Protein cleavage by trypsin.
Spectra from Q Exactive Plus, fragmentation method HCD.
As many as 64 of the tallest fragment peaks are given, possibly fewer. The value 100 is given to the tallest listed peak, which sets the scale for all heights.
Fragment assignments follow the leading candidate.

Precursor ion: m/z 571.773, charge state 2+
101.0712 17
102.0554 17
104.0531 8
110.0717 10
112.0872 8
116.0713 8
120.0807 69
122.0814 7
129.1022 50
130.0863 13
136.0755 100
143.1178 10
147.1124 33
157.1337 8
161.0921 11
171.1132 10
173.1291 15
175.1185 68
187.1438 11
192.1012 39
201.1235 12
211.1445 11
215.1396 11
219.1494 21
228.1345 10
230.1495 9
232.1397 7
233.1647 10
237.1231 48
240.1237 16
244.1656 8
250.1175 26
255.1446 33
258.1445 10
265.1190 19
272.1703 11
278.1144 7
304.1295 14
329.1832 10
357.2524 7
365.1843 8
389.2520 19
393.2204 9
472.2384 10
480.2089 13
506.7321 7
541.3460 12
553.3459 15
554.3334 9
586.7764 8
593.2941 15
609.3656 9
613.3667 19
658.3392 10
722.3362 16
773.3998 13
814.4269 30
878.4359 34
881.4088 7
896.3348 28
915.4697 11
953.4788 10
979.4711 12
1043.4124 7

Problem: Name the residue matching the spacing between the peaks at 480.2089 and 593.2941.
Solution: gap=113.0852; residue=leucine or isoleucine (L/I); residue mass=113.0841

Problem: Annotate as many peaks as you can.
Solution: imm(E) at 102.0554 | imm(M) at 104.0531 | y1-H2O at 129.1022 | y1-NH3 at 130.0863 | imm(Y) at 136.0755 | y1 at 147.1124 | y2-CH4SO at 230.1495 | a2 at 237.1231 | internal-TGV at 258.1445 | b2 at 265.1190 | b3-H2O at 304.1295 | y3 at 365.1843 | y4 at 480.2089 | y5 at 593.2941 | y6-CH4SO at 658.3392 | y6 at 722.3362 | y8-CH4SO at 814.4269 | y9-CH4SO at 915.4697 | y9 at 979.4711

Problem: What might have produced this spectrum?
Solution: YTGVELDAM(+15.99)K (high, 99%)